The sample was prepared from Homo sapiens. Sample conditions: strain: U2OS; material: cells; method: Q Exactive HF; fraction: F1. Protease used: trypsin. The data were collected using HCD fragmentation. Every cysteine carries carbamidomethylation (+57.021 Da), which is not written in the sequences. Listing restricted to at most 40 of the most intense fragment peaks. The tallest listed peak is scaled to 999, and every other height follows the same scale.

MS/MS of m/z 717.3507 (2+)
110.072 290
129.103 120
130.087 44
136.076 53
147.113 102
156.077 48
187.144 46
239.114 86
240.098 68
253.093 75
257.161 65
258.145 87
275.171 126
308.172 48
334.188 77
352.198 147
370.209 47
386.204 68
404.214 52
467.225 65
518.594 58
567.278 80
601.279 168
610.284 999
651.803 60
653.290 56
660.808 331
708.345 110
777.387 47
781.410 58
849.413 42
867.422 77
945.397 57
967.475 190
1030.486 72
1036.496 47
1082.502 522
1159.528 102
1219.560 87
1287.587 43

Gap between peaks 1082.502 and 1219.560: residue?
The observed gap, 137.058, agrees with the residue mass of histidine (H), 137.059.

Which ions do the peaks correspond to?
147.113 [y1], 275.171 [y2], 404.214 [y3], 567.278 [y4], 781.410 [y6], 967.475 [y8], 1082.502 [y9], 1219.560 [y10], 610.284 [y10++], 660.808 [y11++], 352.198 [b3], 467.225 [b4], 653.290 [b6], 867.422 [b8], 1030.486 [b9], 1159.528 [b10], 1287.587 [b11], 129.103 [y1-H2O], 130.087 [y1-NH3], 257.161 [y2-H2O], 258.145 [y2-NH3], 386.204 [y3-H2O], 601.279 [y10-H2O++], 651.803 [y11-H2O++], 334.188 [b3-H2O], 849.413 [b8-H2O], 187.144 [a2], 708.345 [prec-H2O++], 239.114 [int TH], 253.093 [int HN(deam)], 110.072 [immonium H], 136.076 [immonium Y]

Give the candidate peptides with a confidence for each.
#1 ITHN(deam)GETLYEQK, 99%

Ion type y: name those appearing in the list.
y1, y2, y3, y4, y6, y8, y9, y10 and y11.

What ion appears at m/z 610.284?
Ion y10++ is the peak at m/z 610.284: the last 10 residues (HNGETLYEQK), charge 2+.

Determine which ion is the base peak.
That peak, m/z 610.284, is y10++: the last 10 residues (HNGETLYEQK), charge 2+.